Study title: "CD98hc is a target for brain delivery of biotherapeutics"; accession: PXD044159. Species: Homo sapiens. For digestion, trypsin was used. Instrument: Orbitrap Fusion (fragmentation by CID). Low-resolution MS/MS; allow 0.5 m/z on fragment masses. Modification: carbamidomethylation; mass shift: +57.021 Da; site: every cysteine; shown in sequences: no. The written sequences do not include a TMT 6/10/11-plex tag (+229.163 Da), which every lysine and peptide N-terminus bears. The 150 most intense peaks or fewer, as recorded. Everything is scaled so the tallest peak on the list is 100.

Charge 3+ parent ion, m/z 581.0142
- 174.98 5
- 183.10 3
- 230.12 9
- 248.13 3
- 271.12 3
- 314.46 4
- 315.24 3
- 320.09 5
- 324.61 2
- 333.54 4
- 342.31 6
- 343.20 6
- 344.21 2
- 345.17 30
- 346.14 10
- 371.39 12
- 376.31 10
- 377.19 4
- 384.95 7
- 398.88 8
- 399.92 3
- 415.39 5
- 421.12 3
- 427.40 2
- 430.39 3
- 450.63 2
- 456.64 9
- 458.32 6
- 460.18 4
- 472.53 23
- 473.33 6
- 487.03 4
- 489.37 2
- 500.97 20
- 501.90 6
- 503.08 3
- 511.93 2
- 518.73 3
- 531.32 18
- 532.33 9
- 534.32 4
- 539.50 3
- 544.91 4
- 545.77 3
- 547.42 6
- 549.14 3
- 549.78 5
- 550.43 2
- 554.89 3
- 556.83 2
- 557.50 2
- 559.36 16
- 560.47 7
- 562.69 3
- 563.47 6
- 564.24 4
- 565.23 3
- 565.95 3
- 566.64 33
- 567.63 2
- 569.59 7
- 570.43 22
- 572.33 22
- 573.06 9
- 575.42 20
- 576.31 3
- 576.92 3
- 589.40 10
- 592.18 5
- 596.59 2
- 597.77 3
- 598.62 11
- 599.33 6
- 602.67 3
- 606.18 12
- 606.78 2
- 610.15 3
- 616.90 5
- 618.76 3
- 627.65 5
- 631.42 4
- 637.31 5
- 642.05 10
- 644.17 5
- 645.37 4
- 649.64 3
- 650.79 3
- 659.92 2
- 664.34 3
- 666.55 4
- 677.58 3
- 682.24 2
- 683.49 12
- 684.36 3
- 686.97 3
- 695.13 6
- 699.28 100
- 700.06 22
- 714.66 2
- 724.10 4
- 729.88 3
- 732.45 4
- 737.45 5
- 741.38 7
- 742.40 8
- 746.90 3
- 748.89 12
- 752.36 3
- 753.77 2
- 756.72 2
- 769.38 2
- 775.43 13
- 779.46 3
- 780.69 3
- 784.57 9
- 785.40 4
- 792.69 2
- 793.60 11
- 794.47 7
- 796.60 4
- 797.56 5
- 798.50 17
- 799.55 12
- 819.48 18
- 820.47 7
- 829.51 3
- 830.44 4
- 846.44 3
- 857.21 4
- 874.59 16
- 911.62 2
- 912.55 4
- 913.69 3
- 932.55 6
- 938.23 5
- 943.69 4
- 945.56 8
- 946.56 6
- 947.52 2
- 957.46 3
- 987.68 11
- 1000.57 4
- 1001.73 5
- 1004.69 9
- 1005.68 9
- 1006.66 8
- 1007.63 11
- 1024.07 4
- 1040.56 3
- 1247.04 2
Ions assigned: y3 +VAR = 345.17; y5 +AD = 531.32; y7 +PI = 741.38; y7^2+ = 371.39; y8 +G = 798.50; y9 +F = 945.56; b4 = 683.49; b5 +I = 796.60; b5^2+ = 398.88; b6 +F = 943.69; b6^2+ = 472.53; b7 +G = 1000.57; b7^2+ = 500.97; b9^2+ +PI = 606.18; b11^2+ +AD = 699.28; b12^2+ +V = 748.89; p-18^3+ = 575.42; b4 M+1 = 684.36; y9 M+1 = 946.56
Candidate peptides:
1. RPVTIFGPIADVAR | confident
PTMs: only the fixed ones | Chemical formula: C77[13C]4H134N21[15N]O20 | Calculated mass: 1740.0249 Da | Explained intensity: 31% | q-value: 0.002 | Taxon: Homo sapiens | Observed mass: 1740.021 Da